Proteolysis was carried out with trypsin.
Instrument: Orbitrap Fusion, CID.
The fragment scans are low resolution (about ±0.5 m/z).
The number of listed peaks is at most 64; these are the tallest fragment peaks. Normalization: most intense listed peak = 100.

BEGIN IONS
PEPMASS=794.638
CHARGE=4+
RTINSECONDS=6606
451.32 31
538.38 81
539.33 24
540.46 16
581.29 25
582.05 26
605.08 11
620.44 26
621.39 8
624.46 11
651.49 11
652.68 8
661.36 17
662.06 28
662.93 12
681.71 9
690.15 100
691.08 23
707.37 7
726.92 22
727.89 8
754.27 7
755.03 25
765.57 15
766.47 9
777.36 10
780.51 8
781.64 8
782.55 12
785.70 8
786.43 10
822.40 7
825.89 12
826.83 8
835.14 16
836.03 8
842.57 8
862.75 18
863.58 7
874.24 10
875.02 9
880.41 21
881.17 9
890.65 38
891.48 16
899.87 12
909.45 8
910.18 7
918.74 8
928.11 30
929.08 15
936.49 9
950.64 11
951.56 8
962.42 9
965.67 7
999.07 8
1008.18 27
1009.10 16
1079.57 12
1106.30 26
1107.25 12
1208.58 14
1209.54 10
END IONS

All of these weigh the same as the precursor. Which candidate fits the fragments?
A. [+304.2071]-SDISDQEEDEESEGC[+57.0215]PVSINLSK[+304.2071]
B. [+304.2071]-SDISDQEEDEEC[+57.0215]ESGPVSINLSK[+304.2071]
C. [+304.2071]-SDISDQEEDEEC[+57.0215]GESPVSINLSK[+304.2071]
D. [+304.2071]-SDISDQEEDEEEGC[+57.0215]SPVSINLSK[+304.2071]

Answer: A ([+304.2071]-SDISDQEEDEESEGC[+57.0215]PVSINLSK[+304.2071]).

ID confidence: very strong, 99%
Fragment annotation: 451.32 (y(1)), 538.38 (y(2)), 539.33 (y(2) isotope), 620.44 (b(3)), 621.39 (b(3) isotope), 651.49 (y(3)), 661.36 (y(9)++), 690.15 (y(10)++), 707.37 (b(4)), 765.57 (y(4)), 766.47 (y(4) isotope), 782.55 (b(11)-H2O++), 822.40 (b(5)), 825.89 (b(12)-H2O++), 835.14 (b(12)++), 862.75 (y(13)++), 890.65 (b(13)-H2O++), 899.87 (b(13)++), 928.11 (b(14)++), 950.64 (b(6)), 951.56 (b(6) isotope), 965.67 (y(6)), 999.07 (b(15)-H2O++), 1008.18 (b(15)++), 1079.57 (b(7)), 1208.58 (b(8)), 1209.54 (b(8) isotope)